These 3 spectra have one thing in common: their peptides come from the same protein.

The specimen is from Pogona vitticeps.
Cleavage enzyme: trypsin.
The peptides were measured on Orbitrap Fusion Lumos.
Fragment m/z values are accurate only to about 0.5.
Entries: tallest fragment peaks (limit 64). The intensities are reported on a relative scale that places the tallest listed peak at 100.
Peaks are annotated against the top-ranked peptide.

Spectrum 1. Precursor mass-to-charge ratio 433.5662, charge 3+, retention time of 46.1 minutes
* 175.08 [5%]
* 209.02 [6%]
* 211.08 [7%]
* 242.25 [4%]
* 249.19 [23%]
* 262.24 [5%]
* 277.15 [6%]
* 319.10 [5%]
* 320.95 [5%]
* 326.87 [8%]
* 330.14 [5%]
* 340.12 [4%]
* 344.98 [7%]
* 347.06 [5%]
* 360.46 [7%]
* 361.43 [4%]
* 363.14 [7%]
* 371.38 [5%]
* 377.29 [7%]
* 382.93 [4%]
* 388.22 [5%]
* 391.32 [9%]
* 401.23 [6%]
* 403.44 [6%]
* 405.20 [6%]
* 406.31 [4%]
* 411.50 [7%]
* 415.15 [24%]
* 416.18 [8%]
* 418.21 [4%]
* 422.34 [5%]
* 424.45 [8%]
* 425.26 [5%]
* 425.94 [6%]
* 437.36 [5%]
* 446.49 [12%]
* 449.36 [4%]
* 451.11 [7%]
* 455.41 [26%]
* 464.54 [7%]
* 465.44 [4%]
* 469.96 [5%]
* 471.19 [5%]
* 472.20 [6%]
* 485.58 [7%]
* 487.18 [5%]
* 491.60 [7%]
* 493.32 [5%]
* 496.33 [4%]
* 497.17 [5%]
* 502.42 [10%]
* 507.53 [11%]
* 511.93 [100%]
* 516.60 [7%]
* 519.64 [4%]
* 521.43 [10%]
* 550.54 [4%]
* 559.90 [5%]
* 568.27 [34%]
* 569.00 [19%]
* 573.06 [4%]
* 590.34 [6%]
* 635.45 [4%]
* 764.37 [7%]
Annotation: y1 (175.08); y5++ (326.87); y6++ (391.32); y7++ (455.41); y8++ (511.93); y9++ (568.27); b2 (277.15); y7-H2O++ (446.49); a2 (249.19)
Potential peptides:
* YLLQEYSARR (prob. 99%)

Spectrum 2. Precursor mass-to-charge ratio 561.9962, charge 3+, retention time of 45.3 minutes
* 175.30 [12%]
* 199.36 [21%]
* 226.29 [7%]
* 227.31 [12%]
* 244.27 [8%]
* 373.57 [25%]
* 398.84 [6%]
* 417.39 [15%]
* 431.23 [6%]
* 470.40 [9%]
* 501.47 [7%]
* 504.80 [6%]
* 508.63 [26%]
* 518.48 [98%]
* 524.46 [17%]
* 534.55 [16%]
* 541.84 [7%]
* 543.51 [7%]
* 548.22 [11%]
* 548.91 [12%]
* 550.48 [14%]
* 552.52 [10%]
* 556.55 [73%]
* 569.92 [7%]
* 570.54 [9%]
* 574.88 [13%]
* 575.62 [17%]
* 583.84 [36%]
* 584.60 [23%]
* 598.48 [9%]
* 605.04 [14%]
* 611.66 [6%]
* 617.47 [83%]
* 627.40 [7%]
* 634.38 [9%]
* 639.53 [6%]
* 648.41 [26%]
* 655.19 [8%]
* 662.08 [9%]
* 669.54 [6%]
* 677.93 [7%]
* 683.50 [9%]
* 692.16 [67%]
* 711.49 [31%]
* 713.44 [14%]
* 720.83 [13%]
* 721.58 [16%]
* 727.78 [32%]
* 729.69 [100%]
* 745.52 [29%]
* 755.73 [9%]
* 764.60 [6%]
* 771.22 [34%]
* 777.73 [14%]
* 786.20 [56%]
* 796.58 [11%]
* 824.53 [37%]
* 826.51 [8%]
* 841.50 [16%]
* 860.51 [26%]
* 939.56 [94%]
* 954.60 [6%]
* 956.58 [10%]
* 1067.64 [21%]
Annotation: y1 (175.30); y3 (417.39); y4 (518.48); y5 (617.47); y6 (745.52); y6++ (373.57); y7 (860.51); y12++ (729.69); y13++ (786.20); y13+++ (524.46); b2 (227.31); b6 (711.49); b7 (824.53); b8 (939.56); b8++ (470.40); b9 (1067.64); b9++ (534.55); b10++ (583.84); b11++ (634.38); b13++ (755.73); y8-NH3 (956.58); b10-H2O++ (574.88); a6 (683.50)
Potential peptides:
* LLAREQLDKVTIER (prob. 99%)

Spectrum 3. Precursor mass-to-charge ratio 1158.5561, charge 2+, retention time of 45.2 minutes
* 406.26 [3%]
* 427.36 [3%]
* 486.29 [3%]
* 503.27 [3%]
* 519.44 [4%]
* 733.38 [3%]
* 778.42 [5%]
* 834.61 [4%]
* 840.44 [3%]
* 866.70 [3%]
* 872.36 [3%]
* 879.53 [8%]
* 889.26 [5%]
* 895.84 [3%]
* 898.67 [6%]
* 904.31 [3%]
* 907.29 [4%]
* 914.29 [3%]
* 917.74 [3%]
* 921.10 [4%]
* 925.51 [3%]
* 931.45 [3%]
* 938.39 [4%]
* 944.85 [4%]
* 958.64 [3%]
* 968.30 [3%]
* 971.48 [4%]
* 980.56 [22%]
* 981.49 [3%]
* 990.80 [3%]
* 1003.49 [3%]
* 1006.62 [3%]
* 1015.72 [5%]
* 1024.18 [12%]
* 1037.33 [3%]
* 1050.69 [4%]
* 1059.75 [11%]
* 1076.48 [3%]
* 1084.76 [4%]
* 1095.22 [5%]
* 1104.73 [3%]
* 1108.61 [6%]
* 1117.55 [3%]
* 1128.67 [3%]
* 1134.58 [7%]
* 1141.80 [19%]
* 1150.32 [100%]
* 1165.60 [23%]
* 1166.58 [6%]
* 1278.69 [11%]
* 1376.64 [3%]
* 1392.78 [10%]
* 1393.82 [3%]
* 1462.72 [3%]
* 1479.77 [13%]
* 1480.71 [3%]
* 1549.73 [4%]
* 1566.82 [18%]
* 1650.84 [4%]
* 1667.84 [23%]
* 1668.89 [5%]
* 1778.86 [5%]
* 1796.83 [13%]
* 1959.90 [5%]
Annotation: y3 (406.26); y4 (519.44); y6 (778.42); y7 (879.53); y8 (980.56); y9 (1108.61); y10 (1165.60); y11 (1278.69); y12 (1392.78); y13 (1479.77); y14 (1566.82); y15 (1667.84); y15++ (834.61); y16++ (898.67); y13-NH3 (1462.72); y14-NH3 (1549.73); y15-NH3 (1650.84); y16-NH3 (1778.86); b5-H2O (503.27); b7-NH3 (733.38); b9-NH3 (907.29); b11-NH3 (1134.58); y8 isotope (981.49); y10 isotope (1166.58); y12 isotope (1393.82); y13 isotope (1480.71); y15 isotope (1668.89)
Potential peptides:
* QAASYQTSSNLGKTTC(+57.02)VLC(+57.02)AR (prob. 99%)

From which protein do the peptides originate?
Myomesin-2 (MYOM2, A0A6J0SPQ0).

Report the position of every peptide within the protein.
YLLQEYSARR (27-36), QAASYQTSSNLGKTTCVLCAR (41-61), LLAREQLDKVTIER (112-125).

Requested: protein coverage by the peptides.
Coverage: 45 of 1454 residues, 3%.